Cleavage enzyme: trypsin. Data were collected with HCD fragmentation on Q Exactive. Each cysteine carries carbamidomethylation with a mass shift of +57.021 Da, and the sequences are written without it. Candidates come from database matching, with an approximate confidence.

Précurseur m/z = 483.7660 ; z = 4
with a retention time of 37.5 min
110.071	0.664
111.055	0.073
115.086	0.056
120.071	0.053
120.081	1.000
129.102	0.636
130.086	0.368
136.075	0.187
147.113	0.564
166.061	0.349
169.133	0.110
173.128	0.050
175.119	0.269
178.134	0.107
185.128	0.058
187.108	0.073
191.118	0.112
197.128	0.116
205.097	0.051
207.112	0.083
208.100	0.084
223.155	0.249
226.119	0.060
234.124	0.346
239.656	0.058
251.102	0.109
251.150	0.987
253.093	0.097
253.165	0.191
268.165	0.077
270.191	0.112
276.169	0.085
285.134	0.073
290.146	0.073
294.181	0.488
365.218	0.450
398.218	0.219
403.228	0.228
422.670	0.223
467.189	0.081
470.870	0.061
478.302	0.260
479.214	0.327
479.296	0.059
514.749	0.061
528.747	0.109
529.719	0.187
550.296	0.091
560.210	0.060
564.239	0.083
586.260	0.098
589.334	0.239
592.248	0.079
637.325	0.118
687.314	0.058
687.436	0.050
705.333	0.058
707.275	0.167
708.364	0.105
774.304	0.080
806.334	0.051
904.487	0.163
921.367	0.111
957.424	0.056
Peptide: LRPM[Oxidation]TGLDKPVASFLDR
Probability: 0.99
Modifications: oxidation on M4
Elemental formula: C85H142N24O25S
Calculated mass: 1931.0299 Da
Precursor error: +2.6 ppm
Matched intensity: 20%
Cleavages seen: 8 of 16
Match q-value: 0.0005
Precursor neutral mass: 1931.035 Da
Order not shown by the fragments: L1-R2, P3-K9, P10-V11
What each peak is:
110.071	0.664 "unassigned"
111.055	0.073 "unassigned"
115.086	0.056 "unassigned"
120.071	0.053 "unassigned"
120.081	1.000 "immonium F"
129.102	0.636 "unassigned"
130.086	0.368 "unassigned"
136.075	0.187 "unassigned"
147.113	0.564 "unassigned"
166.061	0.349 "unassigned"
169.133	0.110 "unassigned"
173.128	0.050 "unassigned"
175.119	0.269 "y1+"
178.134	0.107 "unassigned"
185.128	0.058 "unassigned"
187.108	0.073 "unassigned"
191.118	0.112 "unassigned"
197.128	0.116 "unassigned"
205.097	0.051 "unassigned"
207.112	0.083 "unassigned"
208.100	0.084 "unassigned"
223.155	0.249 "unassigned"
226.119	0.060 "unassigned"
234.124	0.346 "unassigned"
239.656	0.058 "unassigned"
251.102	0.109 "unassigned"
251.150	0.987 "unassigned"
253.093	0.097 "unassigned"
253.165	0.191 "b2-NH3+"
268.165	0.077 "unassigned"
270.191	0.112 "b2+"
276.169	0.085 "unassigned"
285.134	0.073 "unassigned"
290.146	0.073 "y2+"
294.181	0.488 "unassigned"
365.218	0.450 "unassigned"
398.218	0.219 "unassigned"
403.228	0.228 "y3+"
422.670	0.223 "unassigned"
467.189	0.081 "unassigned"
470.870	0.061 "unassigned"
478.302	0.260 "unassigned"
479.214	0.327 "unassigned"
479.296	0.059 "unassigned"
514.749	0.061 "unassigned"
528.747	0.109 "unassigned"
529.719	0.187 "unassigned"
550.296	0.091 "y4+"
560.210	0.060 "unassigned"
564.239	0.083 "unassigned"
586.260	0.098 "unassigned"
589.334	0.239 "unassigned"
592.248	0.079 "unassigned"
637.325	0.118 "y5+"
687.314	0.058 "unassigned"
687.436	0.050 "unassigned"
705.333	0.058 "unassigned"
707.275	0.167 "unassigned"
708.364	0.105 "y6+"
774.304	0.080 "unassigned"
806.334	0.051 "unassigned"
904.487	0.163 "y8+"
921.367	0.111 "unassigned"
957.424	0.056 "unassigned"